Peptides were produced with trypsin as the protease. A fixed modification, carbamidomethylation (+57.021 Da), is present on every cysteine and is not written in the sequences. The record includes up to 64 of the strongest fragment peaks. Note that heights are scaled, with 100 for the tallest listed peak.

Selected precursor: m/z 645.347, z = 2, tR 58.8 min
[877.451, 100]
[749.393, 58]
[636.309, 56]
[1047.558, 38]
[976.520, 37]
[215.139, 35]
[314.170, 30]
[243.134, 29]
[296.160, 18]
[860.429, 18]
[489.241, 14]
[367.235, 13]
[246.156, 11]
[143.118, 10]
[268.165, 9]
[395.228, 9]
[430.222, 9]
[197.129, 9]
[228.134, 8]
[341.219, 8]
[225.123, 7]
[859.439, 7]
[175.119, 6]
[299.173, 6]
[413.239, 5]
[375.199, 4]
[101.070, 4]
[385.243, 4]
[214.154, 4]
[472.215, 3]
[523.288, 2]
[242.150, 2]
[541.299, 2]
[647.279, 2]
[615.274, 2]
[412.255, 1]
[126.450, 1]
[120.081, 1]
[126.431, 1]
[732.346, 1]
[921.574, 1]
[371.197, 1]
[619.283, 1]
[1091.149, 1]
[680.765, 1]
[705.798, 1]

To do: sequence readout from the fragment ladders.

A neutral mass of 1288.679 Da follows from the precursor at m/z 645.347 with charge 2+.

The y series is read from the C-terminus and starts from water plus a proton (19.018):
y1 175.119: +156.101 = R
y2 246.156: +71.037 = A
y3 375.199: +129.043 = E
y4 489.241: +114.042 = N
y5 636.309: +147.068 = F
y6 749.393: +113.084 = L/I
y7 877.451: +128.058 = Q
y8 976.520: +99.069 = V
y9 1047.558: +71.038 = A
From the last y ion up to MH+: 242.13 = a gap that could be E + L/I, or K + N

b ions: N-terminus first, starting mass one proton (1.007):
b2 243.134: +242.127 = a gap that could be E + L/I, or K + N
b3 314.170: +71.036 = A
b4 413.239: +99.069 = V
b5 541.299: +128.060 = Q

What the steps support is [242.127]AVQLFNEAR; they leave the rest open. L stands for leucine or isoleucine, which have the same mass.

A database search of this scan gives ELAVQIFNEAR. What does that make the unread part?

242.127 = EL (calculated 242.127)
Peptide mass: 1288.678 Da (calculated).

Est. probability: 99%
Assignments:
101.07,Imm-Q
120.08,Imm-F
175.12,y1
214.15,int. QI-CO
215.14,a2
225.12,b2-H2O
228.13,int. VQ
242.15,int. QI
243.13,b2
246.16,y2
296.16,b3-H2O
299.17,int. AVQ
314.17,b3
341.22,int. VQI
375.20,y3
385.24,a4
395.23,b4-H2O
412.26,int. LAVQ
413.24,b4
430.22,y7-H2O²⁺
472.22,y4-NH3
489.24,y4
523.29,b5-H2O
541.30,b5
619.28,y5-NH3
636.31,y5
749.39,y6
859.44,y7-H2O
860.43,y7-NH3
877.45,y7
976.52,y8
1047.56,y9